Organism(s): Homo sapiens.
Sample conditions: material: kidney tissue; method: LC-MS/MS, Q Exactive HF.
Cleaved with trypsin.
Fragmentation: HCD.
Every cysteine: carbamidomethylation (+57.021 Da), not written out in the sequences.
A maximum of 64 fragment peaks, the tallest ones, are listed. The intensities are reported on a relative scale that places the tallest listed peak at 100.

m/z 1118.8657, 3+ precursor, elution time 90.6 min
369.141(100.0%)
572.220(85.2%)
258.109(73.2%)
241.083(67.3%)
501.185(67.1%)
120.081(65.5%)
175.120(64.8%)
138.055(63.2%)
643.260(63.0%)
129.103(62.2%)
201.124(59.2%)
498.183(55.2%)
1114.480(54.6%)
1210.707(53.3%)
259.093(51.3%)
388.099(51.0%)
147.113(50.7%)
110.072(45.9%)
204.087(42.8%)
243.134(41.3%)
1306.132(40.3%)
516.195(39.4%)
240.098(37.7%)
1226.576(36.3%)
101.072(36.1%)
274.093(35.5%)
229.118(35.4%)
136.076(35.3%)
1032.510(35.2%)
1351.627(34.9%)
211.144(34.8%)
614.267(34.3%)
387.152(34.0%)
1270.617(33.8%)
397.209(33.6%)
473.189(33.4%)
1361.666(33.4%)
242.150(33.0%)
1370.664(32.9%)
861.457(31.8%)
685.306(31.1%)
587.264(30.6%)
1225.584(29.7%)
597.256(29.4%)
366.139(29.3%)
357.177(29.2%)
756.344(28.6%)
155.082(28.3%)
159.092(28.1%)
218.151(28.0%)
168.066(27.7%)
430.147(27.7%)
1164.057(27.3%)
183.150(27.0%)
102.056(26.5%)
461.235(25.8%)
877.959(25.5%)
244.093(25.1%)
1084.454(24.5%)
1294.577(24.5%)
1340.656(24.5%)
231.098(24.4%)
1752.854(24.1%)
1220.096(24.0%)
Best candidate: EEQEVQATLESEEVDLNAGLHGNWTLENAK via the M+1 peak
Confidence: high
Mods: none
Chemical formula: C142H221N39O55
Backbone bonds with an ion: 12 of 29
Source protein: ATP-dependent RNA helicase A (DHX9, Q08211)
Precursor neutral mass: 3353.575 Da (M+1 peak)
Peaks accounted for: Imm-Q = 101.07 | a1 = 102.06 | Imm-H = 110.07 | y1-H2O = 129.10 | y1 = 147.11 | Imm-W = 159.09 | y2-NH3 = 201.12 | y2 = 218.15 | a2 = 231.10 | b2-H2O = 241.08 | int AGL = 242.15 | b2 = 259.09 | int QEV = 357.18 | b3-H2O = 369.14 | b3 = 387.15 | y4 = 461.24 | int EEVD = 473.19 | b4-H2O = 498.18 | b4 = 516.20 | b5-H2O = 597.26 | y7 = 861.46 | y9 = 1032.51 | y22^2 = 1220.10 | y23^2 = 1270.62 | y24^2 = 1306.13 | y25-NH3^2 = 1361.67 | y16 = 1752.85